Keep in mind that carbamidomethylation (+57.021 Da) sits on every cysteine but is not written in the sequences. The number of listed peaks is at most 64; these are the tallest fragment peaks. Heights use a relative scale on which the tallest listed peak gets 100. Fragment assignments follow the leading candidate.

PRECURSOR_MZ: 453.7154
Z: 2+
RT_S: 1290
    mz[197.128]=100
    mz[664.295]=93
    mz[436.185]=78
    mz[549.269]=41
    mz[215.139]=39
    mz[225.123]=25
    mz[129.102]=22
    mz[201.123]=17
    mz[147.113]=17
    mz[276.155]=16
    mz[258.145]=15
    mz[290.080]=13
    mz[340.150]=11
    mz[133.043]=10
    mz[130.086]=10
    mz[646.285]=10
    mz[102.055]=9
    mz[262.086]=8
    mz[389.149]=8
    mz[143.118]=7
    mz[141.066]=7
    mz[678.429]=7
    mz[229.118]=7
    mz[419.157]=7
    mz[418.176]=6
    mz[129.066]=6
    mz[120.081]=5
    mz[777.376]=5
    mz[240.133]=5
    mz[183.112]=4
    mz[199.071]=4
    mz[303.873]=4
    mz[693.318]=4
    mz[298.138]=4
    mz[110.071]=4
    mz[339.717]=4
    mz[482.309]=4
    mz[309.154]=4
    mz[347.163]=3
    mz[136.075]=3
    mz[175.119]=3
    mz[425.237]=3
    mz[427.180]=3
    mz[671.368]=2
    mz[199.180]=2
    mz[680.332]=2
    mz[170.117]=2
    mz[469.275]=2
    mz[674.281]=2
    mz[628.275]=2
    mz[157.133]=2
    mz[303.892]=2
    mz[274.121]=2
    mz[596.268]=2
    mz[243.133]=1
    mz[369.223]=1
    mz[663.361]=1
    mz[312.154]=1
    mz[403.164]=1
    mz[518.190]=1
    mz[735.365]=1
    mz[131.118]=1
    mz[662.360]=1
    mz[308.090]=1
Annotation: [(147.113, "y(1) +K"), (276.155, "y(2) +E"), (436.185, "y(3) +C"), (549.269, "y(4) +L"), (664.295, "y(5) +D"), (777.376, "y(6) +L"), (243.133, "b(2) +EL"), (129.102, "y(1)-H2O"), (130.086, "y(1)-NH3"), (258.145, "y(2)-H2O"), (418.176, "y(3)-H2O"), (419.157, "y(3)-NH3"), (646.285, "y(5)-H2O"), (225.123, "b(2)-H2O"), (340.150, "b(3)-H2O"), (102.055, "a(1)"), (215.139, "a(2)"), (201.123, "int. LD-CO"), (229.118, "int. LD"), (262.086, "int. CE-CO"), (274.121, "int. LC"), (290.080, "int. CE"), (389.149, "int. DLC"), (403.164, "int. LCE"), (518.190, "int. DLCE"), (133.043, "imm C(cam)")]
Possible peptides:
1) ELDLCEK, probability 99%
Mods: only the fixed ones; Calculated mass: 905.4164 Da; Precursor error: -0.2 ppm; Share of listed intensity explained: 69%; Bond coverage: 6 of 6; Protein: Titin (TTN, Q8WZ42); Neutral mass: 905.416 Da; Residues the ladder does not order: none

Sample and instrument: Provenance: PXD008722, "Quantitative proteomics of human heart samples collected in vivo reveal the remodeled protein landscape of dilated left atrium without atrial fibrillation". In terms of species, the sample is from Homo sapiens. Experimental condition: material: right atrium biopsy; clinical group: mitral valve regurgitation; fraction: 5. The proteins underwent trypsin digestion. The fragmentation method was HCD, and the measurements were made on Q Exactive.